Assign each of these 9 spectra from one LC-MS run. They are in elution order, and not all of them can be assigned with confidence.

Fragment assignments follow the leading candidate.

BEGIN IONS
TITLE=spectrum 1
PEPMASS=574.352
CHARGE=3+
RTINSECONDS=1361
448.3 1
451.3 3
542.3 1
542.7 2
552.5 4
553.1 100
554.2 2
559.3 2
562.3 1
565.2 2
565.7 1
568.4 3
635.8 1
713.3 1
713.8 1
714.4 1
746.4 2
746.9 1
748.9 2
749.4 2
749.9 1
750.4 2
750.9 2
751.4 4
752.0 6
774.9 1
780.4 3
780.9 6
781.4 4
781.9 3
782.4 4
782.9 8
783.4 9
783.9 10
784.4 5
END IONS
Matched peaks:
- y1, 451.3
- b2, 553.1
- b2 isotope, 554.2
Proposed peptide: [TMTpro]-M[Oxidation]TPSTK[TMTpro]K[TMTpro], fair
Neutral mass: 1720.034 Da

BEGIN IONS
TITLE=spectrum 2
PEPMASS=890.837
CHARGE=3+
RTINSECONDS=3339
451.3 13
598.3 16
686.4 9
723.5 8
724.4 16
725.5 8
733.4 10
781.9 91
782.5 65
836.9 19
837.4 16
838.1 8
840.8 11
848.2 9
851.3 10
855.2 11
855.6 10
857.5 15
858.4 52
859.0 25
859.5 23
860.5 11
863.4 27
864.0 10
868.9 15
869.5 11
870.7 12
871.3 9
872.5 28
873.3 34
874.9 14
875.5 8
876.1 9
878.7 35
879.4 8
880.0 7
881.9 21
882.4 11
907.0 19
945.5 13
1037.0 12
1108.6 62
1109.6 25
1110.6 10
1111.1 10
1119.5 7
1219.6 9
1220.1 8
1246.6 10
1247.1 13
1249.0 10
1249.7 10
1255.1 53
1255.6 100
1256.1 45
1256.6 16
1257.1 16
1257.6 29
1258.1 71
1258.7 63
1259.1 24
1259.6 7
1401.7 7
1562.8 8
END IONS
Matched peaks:
- y1, 451.3
- y2, 598.3
- b3, 686.4
- b7^2+, 724.4
- b8^2+, 781.9
- y4, 858.4
- b9^2+, 863.4
- b10^2+, 907.0
- y5, 945.5
- b12^2+, 1037.0
- y6, 1108.6
- y6 isotope, 1109.6
- y13^2+, 1119.5
- b8, 1562.8
Proposed peptide: [TMTpro]-QRPSEIK[TMTpro]DYSPYFK[TMTpro], firm
PTMs: a TMTpro tag on the N-terminus, a TMTpro tag on K7 and a TMTpro tag on K14 | Formula: C105[13C]21H195N23[15N]6O33 | Monoisotopic mass: 2669.4999 Da | Explained intensity: 27% | Neutral mass: 2669.489 Da

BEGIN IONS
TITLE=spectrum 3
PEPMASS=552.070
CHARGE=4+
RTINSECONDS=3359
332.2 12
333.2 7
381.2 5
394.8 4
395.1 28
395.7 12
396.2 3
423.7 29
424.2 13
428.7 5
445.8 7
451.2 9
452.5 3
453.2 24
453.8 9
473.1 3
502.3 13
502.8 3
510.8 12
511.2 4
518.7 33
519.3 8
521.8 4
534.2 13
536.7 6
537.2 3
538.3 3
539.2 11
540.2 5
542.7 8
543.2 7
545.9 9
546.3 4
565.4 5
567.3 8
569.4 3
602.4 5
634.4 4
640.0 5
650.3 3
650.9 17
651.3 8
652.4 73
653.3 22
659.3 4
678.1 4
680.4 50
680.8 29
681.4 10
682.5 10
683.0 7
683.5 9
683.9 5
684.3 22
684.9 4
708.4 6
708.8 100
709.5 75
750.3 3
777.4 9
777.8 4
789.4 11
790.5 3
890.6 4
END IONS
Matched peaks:
- b4^2+, 395.1
- b5^2+, 423.7
- y5^2+, 453.2
- y6^2+, 510.8
- y11^3+, 518.7
- b2, 539.2
- b2 isotope, 540.2
- y7^2+, 567.3
- b9^2+, 650.9
- b3, 652.4
- b3 isotope, 653.3
- y9^2+, 680.4
- y10^2+, 708.8
- y11^2+, 777.4
- b4, 789.4
- b4 isotope, 790.5
Proposed peptide: [TMTpro]-SFLHGPELDK[TMTpro]GQLR, firm
PTMs: a TMTpro tag on the N-terminus and a TMTpro tag on K10 | Formula: C87[13C]14H163N23[15N]4O27 | Monoisotopic mass: 2204.2563 Da | Explained intensity: 52% | Neutral mass: 2204.251 Da

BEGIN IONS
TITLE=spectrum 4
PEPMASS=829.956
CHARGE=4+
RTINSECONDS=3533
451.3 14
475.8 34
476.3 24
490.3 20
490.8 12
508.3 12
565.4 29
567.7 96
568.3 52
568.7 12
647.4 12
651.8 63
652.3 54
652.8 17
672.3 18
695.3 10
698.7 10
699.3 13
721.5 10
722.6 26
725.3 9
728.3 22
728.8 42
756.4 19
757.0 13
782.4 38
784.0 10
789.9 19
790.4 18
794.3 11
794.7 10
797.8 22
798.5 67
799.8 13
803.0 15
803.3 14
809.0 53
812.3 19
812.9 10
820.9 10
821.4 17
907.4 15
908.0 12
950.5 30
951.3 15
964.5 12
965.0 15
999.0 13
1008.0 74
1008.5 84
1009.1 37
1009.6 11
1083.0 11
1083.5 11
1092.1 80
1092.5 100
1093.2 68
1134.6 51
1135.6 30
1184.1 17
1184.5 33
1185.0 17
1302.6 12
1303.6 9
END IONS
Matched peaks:
- y1, 451.3
- y7^2+, 475.8
- b3^2+ or y2-H2O, 490.3
- y2, 508.3
- y3, 565.4
- y9^2+ or b5^2+, 567.7
- y4, 725.3
- b9^2+, 756.4
- y5, 782.4
- b12^2+, 907.4
- y7, 950.5
- y7 isotope, 951.3
- b14^2+, 965.0
- b15^2+, 1008.5
- b17^2+, 1092.1
- y9, 1134.6
- y9 isotope, 1135.6
- b19^2+, 1184.5
- y11, 1302.6
- y11 isotope, 1303.6
Proposed peptide: [TMTpro]-LK[TMTpro]EPGPPLASSQGGSPAPSPAGC[Carbamidomethyl]GGK[TMTpro], firm
PTMs: a TMTpro tag on the N-terminus, a TMTpro tag on K2, carbamidomethylation on C23 and a TMTpro tag on K26 | Formula: C126[13C]21H241N33[15N]6O44S | Monoisotopic mass: 3315.8067 Da | Explained intensity: 37% | Neutral mass: 3315.795 Da

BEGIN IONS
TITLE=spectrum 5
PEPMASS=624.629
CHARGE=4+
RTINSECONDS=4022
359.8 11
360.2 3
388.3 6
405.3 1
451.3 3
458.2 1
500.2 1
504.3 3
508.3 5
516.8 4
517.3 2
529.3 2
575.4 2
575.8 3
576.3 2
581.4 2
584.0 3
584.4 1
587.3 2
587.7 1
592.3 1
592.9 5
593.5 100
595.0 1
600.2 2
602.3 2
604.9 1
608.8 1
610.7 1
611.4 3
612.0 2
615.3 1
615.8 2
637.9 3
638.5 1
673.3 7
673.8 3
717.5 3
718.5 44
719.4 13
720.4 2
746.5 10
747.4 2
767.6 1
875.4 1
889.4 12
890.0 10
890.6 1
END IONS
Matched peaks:
- y4^2+, 359.8
- y1, 451.3
- y2, 508.3
- b9-H2O^2+, 593.5
- y6^2+, 611.4
- b11^2+, 673.3
- y4, 718.5
- y4 isotope, 719.4
- b4, 746.5
- b4 isotope, 747.4
- b12^2+, 889.4
Proposed peptide: [TMTpro]-LSLQPSSGEAAK[TMTpro]PLGK[TMTpro], good
PTMs: a TMTpro tag on the N-terminus, a TMTpro tag on K12 and a TMTpro tag on K16 | Formula: C93[13C]21H194N22[15N]6O32 | Monoisotopic mass: 2494.4941 Da | Explained intensity: 71% | Neutral mass: 2494.487 Da

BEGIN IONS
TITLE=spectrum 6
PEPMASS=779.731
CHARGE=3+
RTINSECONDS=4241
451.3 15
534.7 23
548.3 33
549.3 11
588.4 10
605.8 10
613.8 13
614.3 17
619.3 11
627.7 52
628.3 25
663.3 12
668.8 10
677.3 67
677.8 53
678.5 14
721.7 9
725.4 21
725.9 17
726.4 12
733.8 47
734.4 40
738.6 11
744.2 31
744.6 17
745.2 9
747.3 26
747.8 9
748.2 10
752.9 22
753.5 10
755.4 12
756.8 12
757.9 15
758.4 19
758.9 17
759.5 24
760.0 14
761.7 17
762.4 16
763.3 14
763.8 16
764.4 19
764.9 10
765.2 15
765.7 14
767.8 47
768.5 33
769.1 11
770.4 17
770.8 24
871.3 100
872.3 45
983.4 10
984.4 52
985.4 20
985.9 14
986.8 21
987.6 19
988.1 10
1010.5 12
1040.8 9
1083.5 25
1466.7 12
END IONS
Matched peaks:
- b7^2+, 534.7
- b3, 588.4
- y7, 614.3
- b8^2+, 627.7
- b9^2+, 677.3
- b4, 725.4
- b10^2+, 733.8
- y9, 871.3
- y9 isotope, 872.3
- y10, 984.4
- y10 isotope, 985.4
- b15-H2O^2+, 987.6
- y11, 1083.5
- b10, 1466.7
Proposed peptide: [TMTpro]-LGLHDNNWVLPC[Carbamidomethyl]NGPGGGR, good
PTMs: a TMTpro tag on the N-terminus and carbamidomethylation on C12 | Formula: C95[13C]7H158N30[15N]2O29S | Monoisotopic mass: 2336.1769 Da | Explained intensity: 37% | Neutral mass: 2336.171 Da

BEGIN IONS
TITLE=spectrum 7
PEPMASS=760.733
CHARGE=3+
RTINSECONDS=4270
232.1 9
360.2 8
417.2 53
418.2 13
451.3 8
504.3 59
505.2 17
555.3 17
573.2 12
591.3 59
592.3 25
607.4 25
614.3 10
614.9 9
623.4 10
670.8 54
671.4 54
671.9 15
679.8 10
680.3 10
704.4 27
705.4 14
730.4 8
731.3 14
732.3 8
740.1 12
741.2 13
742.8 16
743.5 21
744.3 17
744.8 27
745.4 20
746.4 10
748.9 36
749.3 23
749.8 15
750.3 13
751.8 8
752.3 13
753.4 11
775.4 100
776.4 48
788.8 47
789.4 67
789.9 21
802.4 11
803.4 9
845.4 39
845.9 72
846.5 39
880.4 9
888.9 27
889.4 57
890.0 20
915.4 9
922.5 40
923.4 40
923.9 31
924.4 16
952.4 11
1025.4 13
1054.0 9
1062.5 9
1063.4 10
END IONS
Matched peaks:
- y2, 232.1
- y3, 360.2
- y4, 417.2
- y4 isotope, 418.2
- a2, 451.3
- y5, 504.3
- y5 isotope, 505.2
- y6-H2O or b11^2+, 573.2
- y6, 591.3
- y6 isotope, 592.3
- b4, 607.4
- b12^2+, 623.4
- b13-H2O^2+, 670.8
- b13^2+, 679.8
- y7 or b5, 704.4
- y8 or b6, 775.4
- y17^2+ or b15^2+, 788.8
- b16^2+, 845.9
- b17^2+, 889.4
- y9, 922.5
- b20^2+, 1025.4
- b21^2+, 1054.0
Proposed peptide: [TMTpro]-SSGAPAPGSGATIFALSSGQGR, good
PTMs: a TMTpro tag on the N-terminus | Formula: C91[13C]7H159N27[15N]2O33 | Monoisotopic mass: 2279.1831 Da | Explained intensity: 46% | Neutral mass: 2279.177 Da

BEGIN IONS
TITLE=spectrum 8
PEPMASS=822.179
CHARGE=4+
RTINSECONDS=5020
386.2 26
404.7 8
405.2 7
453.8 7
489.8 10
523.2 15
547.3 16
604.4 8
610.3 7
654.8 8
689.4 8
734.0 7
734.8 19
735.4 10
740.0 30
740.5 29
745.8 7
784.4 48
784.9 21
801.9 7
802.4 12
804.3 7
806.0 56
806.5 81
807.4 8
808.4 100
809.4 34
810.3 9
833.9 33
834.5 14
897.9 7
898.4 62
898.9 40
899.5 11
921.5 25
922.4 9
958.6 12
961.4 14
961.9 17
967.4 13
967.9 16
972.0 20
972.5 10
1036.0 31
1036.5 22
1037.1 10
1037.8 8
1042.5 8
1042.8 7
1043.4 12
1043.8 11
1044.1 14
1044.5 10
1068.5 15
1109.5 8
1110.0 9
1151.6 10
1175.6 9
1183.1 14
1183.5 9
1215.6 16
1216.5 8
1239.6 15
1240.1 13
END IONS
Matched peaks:
- y3, 386.2
- y7^2+, 404.7
- b3^2+, 489.8
- y4, 523.2
- b4^2+, 547.3
- b5^2+, 604.4
- y5, 610.3
- b6^2+, 654.8
- b7^2+, 734.8
- y12^2+, 745.8
- b8^2+, 784.4
- y7, 808.4
- y7 isotope, 809.4
- b9^2+, 833.9
- b10^2+, 898.4
- y8, 921.5
- y8 isotope, 922.4
- b11^2+, 972.0
- b12^2+, 1036.0
- y9, 1068.5
- b13^2+, 1110.0
- b14^2+, 1183.1
- y10, 1215.6
- y10 isotope, 1216.5
- b15^2+, 1239.6
Proposed peptide: [TMTpro]-QLK[TMTpro]DNTC[Carbamidomethyl]VVEFQFM[Oxidation]LPTSHPNR, firm
PTMs: a TMTpro tag on the N-terminus, a TMTpro tag on K3, carbamidomethylation on C7 and oxidation on M14 | Formula: C132[13C]14H231N35[15N]4O42S2 | Monoisotopic mass: 3284.6931 Da | Explained intensity: 48% | Neutral mass: 3284.687 Da

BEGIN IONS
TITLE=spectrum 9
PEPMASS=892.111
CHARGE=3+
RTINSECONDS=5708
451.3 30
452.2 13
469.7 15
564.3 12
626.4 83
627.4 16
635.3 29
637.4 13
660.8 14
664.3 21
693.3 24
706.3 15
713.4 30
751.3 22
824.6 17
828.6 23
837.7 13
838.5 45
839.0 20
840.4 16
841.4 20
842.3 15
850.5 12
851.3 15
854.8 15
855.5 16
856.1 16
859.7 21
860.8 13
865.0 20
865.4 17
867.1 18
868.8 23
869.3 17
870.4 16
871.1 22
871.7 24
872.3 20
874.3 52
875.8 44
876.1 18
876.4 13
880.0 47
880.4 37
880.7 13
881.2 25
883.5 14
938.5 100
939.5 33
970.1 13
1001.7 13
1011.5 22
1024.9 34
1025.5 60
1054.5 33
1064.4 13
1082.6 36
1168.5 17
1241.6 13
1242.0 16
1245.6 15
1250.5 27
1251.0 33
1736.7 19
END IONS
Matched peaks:
- y8^2+, 469.7
- y5, 626.4
- y5 isotope, 627.4
- b4, 693.3
- b10-H2O^2+, 706.3
- y6, 713.4
- b5, 840.4
- y7, 841.4
- b13^2+, 868.8
- y8, 938.5
- y8 isotope, 939.5
- b16^2+, 1024.9
- y9, 1025.5
- b7, 1054.5
- b17-H2O^2+, 1064.4
- y10, 1082.6
- b8, 1168.5
- b20-H2O^2+ or a9, 1241.6
- y11, 1245.6
- b20^2+, 1251.0
- b13, 1736.7
Proposed peptide: [TMTpro]-M[Oxidation]AGIFDVNTC[Carbamidomethyl]YGSPQSPQLIR, firm
PTMs: a TMTpro tag on the N-terminus, oxidation on M1 and carbamidomethylation on C10 | Formula: C110[13C]7H185N29[15N]2O36S2 | Monoisotopic mass: 2673.3215 Da | Explained intensity: 42% | Neutral mass: 2673.311 Da

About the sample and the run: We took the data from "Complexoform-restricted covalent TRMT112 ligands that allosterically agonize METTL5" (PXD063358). Material from Homo sapiens was analysed. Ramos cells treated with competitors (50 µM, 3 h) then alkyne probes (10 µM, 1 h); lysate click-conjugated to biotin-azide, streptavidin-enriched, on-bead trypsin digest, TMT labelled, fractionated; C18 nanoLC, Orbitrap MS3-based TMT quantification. Experimental condition: strain: Ramos; material: cells; extract: streptavidin enrichment of probe-labelled proteins (protein-directed ABPP); method: TMT multiplex, MS3, Orbitrap; multiplexed conditions: DMSO or competitors FWG-1A, FWG-1B, FWG-2A, FWG-2B (50 µM, 3 h) followed by alkyne probes FWG-3A, FWG-3B, FWG-4A, FWG-4B (10 µM, 1 h); fraction: 09. The protease here was trypsin. Fragmentation technique: CID. MS2 resolution: low (0.5 m/z tolerance).